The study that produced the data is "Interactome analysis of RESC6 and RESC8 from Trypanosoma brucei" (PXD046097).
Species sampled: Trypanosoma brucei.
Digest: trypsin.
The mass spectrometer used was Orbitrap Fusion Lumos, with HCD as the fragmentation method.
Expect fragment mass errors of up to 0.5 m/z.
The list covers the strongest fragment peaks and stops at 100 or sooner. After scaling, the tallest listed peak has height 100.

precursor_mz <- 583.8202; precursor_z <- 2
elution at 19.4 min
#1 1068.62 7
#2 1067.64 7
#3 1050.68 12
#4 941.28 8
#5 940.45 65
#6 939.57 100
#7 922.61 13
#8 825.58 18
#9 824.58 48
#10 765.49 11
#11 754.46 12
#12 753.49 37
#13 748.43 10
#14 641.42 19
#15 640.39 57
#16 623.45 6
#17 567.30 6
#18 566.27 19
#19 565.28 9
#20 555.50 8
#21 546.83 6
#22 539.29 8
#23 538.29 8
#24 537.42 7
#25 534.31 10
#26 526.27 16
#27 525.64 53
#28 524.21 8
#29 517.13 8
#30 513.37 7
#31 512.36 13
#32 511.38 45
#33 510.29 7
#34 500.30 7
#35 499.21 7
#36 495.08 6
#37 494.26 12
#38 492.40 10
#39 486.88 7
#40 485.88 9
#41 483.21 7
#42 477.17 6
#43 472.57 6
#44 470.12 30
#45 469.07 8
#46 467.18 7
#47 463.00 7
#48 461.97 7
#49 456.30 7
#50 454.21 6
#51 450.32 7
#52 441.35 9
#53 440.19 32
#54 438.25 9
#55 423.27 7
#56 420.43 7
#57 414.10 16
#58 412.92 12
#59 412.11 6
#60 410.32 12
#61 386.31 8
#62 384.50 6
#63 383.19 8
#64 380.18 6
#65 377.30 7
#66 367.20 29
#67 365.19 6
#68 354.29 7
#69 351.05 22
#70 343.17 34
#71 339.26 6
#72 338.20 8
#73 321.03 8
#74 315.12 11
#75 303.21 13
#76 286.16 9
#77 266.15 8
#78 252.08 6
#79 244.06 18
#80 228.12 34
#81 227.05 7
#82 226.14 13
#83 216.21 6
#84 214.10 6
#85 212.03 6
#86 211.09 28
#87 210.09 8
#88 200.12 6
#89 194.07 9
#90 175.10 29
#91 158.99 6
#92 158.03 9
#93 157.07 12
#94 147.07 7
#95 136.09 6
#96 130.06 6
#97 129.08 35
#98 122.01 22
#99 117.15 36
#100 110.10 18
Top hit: VQDAIEAHKR (99%)
Mods: none
Elemental formula: C49H83N17O16
Mass error: +4.7 ppm
Intensity explained: 51%
Bond coverage: 9 of 9
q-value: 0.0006
Protein match: Paraflagellar rod component, putative (Tb11.01.5100, Q382I7)
Measured neutral mass: 1165.626 Da
Order not shown by the fragments: none
Annotated peaks:
y1: 175.10
y2: 303.21
y3: 440.19
y4: 511.38
y5: 640.39
y6: 753.49
y6++: 377.30
y7: 824.58
y7++: 412.92
y8: 939.57
y9: 1067.64
y9++: 534.31
b2: 228.12
b3: 343.17
b4: 414.10
y1-H2O: 157.07
y2-NH3: 286.16
y3-NH3: 423.27
y4-NH3: 494.26
b2-H2O: 210.09
b2-NH3: 211.09
b5-NH3: 510.29
a2: 200.12
a3: 315.12
a4: 386.31
imm(H): 110.10
y3 isotope: 441.35
y4 isotope: 512.36
y5 isotope: 641.42
y6 isotope: 754.46
y7 isotope: 825.58
y8 isotope: 940.45